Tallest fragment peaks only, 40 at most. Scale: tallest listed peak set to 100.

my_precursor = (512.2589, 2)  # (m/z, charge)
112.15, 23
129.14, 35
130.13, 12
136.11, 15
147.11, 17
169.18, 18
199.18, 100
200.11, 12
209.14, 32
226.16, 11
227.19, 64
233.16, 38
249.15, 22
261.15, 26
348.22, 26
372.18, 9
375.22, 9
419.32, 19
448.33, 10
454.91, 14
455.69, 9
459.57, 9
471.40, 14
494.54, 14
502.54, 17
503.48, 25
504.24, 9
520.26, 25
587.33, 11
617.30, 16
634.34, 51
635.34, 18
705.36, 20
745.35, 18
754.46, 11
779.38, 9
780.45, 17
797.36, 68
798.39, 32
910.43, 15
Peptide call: none found

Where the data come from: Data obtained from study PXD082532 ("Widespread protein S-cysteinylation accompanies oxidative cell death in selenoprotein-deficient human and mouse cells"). The study covers Homo sapiens and Mus musculus. In situ TCA precipitation, lysis with NEM thiol blocking, acetone re-precipitation, in-gel trypsin digestion; C18 nanoLC 130-min gradient, Orbitrap Fusion Lumos with FAIMS (-40/-55/-70 V), DDA with HCD and ion-trap MS2. Recorded for this sample: extract: in-gel tryptic digest. Enzyme used for proteolysis: trypsin. Instrument used: Orbitrap Fusion Lumos. Fragmentation used: HCD. Fragment tolerance: 0.5 m/z.